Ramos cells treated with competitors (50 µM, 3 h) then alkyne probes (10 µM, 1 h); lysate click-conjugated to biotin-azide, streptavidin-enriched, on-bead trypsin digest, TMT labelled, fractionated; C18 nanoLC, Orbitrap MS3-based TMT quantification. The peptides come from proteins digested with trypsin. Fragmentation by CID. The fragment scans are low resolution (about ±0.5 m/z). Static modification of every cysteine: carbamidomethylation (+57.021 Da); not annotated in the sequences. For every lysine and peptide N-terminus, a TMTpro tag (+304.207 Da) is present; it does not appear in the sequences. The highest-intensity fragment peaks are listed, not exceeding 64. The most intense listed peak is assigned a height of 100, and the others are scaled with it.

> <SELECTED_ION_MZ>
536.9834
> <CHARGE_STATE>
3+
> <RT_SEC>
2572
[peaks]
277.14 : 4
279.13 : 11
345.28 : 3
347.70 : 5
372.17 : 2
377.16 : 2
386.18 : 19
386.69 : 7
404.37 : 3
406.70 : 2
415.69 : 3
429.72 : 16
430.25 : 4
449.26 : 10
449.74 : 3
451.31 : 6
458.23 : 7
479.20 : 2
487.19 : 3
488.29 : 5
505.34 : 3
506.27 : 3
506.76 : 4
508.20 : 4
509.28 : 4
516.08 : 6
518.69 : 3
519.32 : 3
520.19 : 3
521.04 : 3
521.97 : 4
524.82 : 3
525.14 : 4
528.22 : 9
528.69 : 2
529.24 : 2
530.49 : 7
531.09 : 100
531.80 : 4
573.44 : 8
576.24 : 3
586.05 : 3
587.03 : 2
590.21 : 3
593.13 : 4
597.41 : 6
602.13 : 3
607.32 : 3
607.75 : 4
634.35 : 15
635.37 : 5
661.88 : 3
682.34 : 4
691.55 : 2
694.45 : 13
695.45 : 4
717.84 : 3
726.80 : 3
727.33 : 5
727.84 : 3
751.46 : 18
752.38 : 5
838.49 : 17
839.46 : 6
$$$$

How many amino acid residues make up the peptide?
Residues: 12.

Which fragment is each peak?
y5: 597.41
y6 +P: 694.45
y7 +G: 751.46
y8 +S: 838.49
b2 +LS: 505.34
b3 +E: 634.35
b4^2 +H: 386.18
b5^2 +S: 429.72
b6-H2O^2: 449.26
precursor-H2O^3: 531.09
b3 M+1: 635.37
y6 M+1: 695.45
y7 M+1: 752.38
y8 M+1: 839.46

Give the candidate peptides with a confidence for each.
LSEHSGPPIVIR
Est. probability: 0.99
Not ruled out: nothing close

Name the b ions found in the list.
b2, b3, b4 and b5.

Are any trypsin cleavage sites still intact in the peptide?
None present.